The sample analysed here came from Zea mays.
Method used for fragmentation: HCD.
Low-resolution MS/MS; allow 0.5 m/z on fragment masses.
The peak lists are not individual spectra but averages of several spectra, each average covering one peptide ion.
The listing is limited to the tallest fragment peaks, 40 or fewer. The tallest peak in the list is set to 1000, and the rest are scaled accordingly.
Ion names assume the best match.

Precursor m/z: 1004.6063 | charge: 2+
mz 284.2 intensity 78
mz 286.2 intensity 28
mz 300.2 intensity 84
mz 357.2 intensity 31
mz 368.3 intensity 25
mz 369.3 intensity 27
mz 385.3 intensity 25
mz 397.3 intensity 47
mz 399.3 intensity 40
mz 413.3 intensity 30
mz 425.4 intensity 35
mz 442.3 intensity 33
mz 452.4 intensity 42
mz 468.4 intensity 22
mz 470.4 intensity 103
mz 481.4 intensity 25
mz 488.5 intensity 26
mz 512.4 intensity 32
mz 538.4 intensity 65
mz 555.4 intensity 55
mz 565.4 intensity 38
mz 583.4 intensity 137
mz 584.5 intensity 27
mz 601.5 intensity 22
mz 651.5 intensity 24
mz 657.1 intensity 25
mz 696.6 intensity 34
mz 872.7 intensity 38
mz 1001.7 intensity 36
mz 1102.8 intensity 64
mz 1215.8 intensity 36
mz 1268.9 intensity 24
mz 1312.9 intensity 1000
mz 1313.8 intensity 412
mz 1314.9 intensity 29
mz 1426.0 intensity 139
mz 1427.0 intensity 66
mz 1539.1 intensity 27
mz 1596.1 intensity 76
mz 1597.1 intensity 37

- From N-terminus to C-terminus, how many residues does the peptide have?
  Number of residues: 19.

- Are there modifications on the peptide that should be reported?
  No reportable modification.

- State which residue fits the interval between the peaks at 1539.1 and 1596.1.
  A gap of 57.0 fits glycine (G), residue mass 57.0.

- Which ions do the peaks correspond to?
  {"y12": 1312.9, "y12 13C": 1313.8, "y13": 1426.0, "b6": 583.4, "b5": 470.4, "b3": 300.2, "y15": 1596.1, "y13 13C": 1427.0, "y10": 1102.8, "a6": 555.4, "b5-H2O": 452.4, "y8": 872.7, "b6-H2O": 565.4, "y15 13C": 1597.1, "y9": 1001.7, "y11": 1215.8, "b7": 696.6, "a5": 442.3, "b4": 413.3, "y14": 1539.1, "y3-H2O": 369.3, "y4": 488.5, "a4": 385.3, "y12^2": 657.1, "y5": 601.5}

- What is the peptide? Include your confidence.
  LADIGLLPLTETAVITVLR (almost certain)